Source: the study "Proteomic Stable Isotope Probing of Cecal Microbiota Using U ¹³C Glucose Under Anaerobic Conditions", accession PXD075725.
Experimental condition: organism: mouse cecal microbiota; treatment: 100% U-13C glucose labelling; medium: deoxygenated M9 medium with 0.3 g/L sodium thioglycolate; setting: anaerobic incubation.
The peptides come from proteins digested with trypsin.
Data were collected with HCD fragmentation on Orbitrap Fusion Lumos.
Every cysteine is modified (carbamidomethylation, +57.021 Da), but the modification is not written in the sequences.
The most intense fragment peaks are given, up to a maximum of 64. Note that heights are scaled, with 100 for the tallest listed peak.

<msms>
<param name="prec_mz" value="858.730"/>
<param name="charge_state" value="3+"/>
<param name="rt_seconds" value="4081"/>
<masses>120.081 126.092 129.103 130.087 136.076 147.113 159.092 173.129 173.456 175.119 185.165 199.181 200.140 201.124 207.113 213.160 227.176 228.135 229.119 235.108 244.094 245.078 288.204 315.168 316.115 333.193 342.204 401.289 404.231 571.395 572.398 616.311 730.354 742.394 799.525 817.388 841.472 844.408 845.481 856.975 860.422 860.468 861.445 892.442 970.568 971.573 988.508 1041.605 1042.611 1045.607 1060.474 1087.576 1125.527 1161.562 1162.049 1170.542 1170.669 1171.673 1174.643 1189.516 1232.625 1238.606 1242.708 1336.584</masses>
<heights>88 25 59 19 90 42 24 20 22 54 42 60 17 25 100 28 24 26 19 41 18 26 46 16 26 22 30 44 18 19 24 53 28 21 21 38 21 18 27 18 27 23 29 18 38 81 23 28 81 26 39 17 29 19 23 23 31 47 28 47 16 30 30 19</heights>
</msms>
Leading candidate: SFYGDKLGEQLFEDQSNPDAWK (confidence 0.99)
PTMs: none | Calculated monoisotopic mass: 2573.1710 Da | Explained intensity: 38% | Bond coverage: 11 of 21 | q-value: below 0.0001 | Neutral mass: 2573.168 Da
Annotated peaks:
- y1+, 147.113
- y2+, 333.193
- y3+, 404.231
- y5+, 616.311
- y6+, 730.354
- y7+, 817.388
- y9+, 1060.474
- y10+, 1189.516
- y11+, 1336.584
- y20++, 1170.542
- b2+, 235.108
- b10+, 1125.527
- b11+, 1238.606
- y1-H2O+, 129.103
- y1-NH3+, 130.087
- a2+, 207.113
- immonium F, 120.081
- immonium Y, 136.076
- immonium W, 159.092